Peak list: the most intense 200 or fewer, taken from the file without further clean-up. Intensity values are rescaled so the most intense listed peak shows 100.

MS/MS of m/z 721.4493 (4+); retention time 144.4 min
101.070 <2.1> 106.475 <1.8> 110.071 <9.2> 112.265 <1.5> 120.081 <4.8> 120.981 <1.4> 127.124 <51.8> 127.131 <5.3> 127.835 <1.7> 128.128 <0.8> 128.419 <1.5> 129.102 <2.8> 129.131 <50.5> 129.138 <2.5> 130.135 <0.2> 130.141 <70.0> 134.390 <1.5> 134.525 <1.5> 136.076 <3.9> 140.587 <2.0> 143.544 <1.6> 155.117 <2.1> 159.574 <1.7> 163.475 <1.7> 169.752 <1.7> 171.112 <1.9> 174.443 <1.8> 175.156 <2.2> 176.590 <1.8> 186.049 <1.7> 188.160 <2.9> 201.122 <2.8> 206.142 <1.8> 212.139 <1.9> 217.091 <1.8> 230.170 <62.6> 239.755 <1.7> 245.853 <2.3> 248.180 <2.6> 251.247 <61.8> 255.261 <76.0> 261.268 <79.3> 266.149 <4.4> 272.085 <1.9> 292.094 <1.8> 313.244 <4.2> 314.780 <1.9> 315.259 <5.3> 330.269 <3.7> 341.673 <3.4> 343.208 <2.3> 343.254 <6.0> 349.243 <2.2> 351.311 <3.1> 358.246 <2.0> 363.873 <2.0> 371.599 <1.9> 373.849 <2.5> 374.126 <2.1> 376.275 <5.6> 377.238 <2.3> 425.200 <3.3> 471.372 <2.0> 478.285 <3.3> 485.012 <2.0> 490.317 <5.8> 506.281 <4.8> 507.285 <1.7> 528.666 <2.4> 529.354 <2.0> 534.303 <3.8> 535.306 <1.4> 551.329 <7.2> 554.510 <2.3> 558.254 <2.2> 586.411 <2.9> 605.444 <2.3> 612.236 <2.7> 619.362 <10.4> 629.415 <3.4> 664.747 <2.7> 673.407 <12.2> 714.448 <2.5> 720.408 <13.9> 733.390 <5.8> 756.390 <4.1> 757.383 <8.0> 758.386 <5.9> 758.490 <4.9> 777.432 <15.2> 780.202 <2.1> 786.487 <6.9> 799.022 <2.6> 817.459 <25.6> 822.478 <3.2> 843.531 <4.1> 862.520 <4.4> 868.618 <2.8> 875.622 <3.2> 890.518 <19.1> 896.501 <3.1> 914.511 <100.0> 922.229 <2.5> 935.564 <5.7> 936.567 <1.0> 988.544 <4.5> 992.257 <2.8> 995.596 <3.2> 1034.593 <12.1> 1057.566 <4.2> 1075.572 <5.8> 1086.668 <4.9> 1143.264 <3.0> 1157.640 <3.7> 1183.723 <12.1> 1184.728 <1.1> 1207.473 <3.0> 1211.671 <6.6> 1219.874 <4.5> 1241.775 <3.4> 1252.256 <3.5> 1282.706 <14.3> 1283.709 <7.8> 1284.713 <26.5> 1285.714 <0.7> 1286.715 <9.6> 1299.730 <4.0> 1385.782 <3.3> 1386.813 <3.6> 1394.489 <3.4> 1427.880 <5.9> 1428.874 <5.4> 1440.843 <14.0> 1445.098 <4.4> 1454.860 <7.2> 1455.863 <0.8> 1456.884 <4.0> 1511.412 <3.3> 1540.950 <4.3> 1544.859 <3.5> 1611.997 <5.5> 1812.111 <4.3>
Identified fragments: 376.275 [y1 +K(+229.16)], 490.317 [y2 +N], 619.362 [y3 +E], 817.459 [y5 +PT], 914.511 [y6 +P], 343.254 [b1 +(+229.16)-L], 1241.775 [b7], 1427.880 [b9 +VS], 714.448 [b9^2], 1540.950 [b10 +L], 1611.997 [b11 +A], 896.501 [y6-H2O], 315.259 [a1], 425.200 [internal PPTE], 629.415 [internal SLAK(+229.16)], 230.170 [cleaved tag], 127.124 [reporter], 127.131 [reporter], 128.128 [reporter], 129.131 [reporter], 129.138 [reporter], 130.135 [reporter], 130.141 [reporter], 1428.874 [b9 iso1]
Ranked matches:
  (+229.16)-LGK(+229.16)LEIEVSLAK(+229.16)PPTENK(+229.16) [confident]
Mods: a TMT 6/10/11-plex tag on the N-terminus, a TMT 6/10/11-plex tag on K3, a TMT 6/10/11-plex tag on K12 and a TMT 6/10/11-plex tag on K18 | Monoisotopic mass: 2881.7664 Da | Source protein: Heterogeneous nuclear ribonucleoprotein R (MGAL_10B033442, A0A8B6EPK5) | Residues: 392-409 | Precursor neutral mass: 2881.768 Da | Order not fixed by the main ion series: G2-E7, V8-S9, P14-T15

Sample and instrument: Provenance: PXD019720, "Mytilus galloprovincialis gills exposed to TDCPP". Sample from Mytilus galloprovincialis. Sample conditions: run type: fraction series; material: gills; mixed conditions: control, solvent control (acetone) and TDCPP 10 µg/L at 7 and 28 days; extract: high pH reversed-phase peptide fraction; fraction: fraction 7. Digestion: trypsin. The mass spectrometer used for acquisition was LTQ Orbitrap Elite.